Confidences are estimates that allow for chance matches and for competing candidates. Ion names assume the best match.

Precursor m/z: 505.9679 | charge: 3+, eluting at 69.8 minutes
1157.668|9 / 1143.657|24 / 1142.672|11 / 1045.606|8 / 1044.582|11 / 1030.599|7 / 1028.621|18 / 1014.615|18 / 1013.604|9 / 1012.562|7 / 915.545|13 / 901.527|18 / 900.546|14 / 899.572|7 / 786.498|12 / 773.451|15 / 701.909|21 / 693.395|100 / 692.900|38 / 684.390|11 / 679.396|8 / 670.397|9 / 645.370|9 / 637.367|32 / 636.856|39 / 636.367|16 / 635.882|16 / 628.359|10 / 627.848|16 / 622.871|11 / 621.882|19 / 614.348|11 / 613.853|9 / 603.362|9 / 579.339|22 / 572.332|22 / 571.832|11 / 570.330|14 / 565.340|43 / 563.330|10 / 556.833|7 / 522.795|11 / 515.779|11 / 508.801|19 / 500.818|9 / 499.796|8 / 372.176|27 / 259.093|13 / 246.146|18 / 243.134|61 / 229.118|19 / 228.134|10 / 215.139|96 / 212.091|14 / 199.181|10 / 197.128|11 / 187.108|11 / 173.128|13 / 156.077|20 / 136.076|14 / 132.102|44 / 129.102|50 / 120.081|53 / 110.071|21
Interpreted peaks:
ion	m/z
y1	132.102
y2	246.146
y11^2+	701.909
b2	243.134
b3	372.176
b8	1044.582
b8^2+	522.795
b9	1157.668
b9^2+	579.339
b10^2+	635.882
b11^2+	692.900
y2-H2O	228.134
y2-NH3	229.118
y8-NH3	1014.615
y11-NH3^2+	693.395
b9-H2O^2+	570.330
b11-NH3^2+	684.390
a2	215.139
internal-EE	259.093
immonium F	120.081
Best hit: LEELQKRFILNL
How sure: very high, 99%
Other possibilities: none found
Molecular formula: C70H118N18O19
Theoretical neutral mass: 1514.8821 Da
Error: -0.1 ppm
Backbone bonds with an ion: 7 of 11
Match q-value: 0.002
Protein match: Proteasome subunit beta type-2 (PSMB2, P49721)
Protein's organism: Homo sapiens
Observed mass: 1514.882 Da
Order not shown by the fragments: L4-F8

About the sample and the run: Species listed for the study: Escherichia coli and Homo sapiens. Sample details: strain: A549; material: cells. Digestion enzyme: none used. The instrument was Orbitrap Exploris 480, and the fragmentation method was HCD.